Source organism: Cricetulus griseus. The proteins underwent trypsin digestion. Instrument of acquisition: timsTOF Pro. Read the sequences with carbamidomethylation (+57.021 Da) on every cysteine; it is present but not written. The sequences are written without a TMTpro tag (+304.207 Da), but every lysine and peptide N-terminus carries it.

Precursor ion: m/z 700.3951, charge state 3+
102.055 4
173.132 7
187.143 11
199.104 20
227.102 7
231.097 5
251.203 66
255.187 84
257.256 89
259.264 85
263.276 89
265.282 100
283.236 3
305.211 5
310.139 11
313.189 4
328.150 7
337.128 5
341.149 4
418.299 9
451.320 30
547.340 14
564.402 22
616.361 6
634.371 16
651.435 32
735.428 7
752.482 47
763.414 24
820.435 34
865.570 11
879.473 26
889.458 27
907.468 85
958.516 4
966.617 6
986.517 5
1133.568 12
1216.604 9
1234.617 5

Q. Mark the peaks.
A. y1 +K at 451.320, y2 +L at 564.402, y3 +S at 651.435, y4 +T at 752.482, y5 +L at 865.570, y6 +T at 966.617, b1 +L at 418.299, b2 +E at 547.340, b3 +S at 634.371, b4 +E at 763.414, b5 +G at 820.435, b6 +S at 907.468, b8 +PE at 1133.568, b9 +T at 1234.617, b3-H2O at 616.361, b6-H2O at 889.458, b7-H2O at 986.517, b9-H2O at 1216.604, a6 at 879.473, int(PET-H2O) at 310.139, int(PET) at 328.150, Imm-E at 102.055

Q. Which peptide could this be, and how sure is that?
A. LESEGSPETLTSLK (prob. 99%)

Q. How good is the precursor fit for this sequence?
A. Theory gives m/z 700.3958; the error is then -0.9 ppm.

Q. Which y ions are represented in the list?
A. y1, y2, y3, y4, y5 and y6.

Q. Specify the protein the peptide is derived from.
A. Very-long-chain (3R)-3-hydroxyacyl-CoA dehydratase (I79_014752, G3HUX9), residues 142 to 155; number of other genes with the same peptide: 1.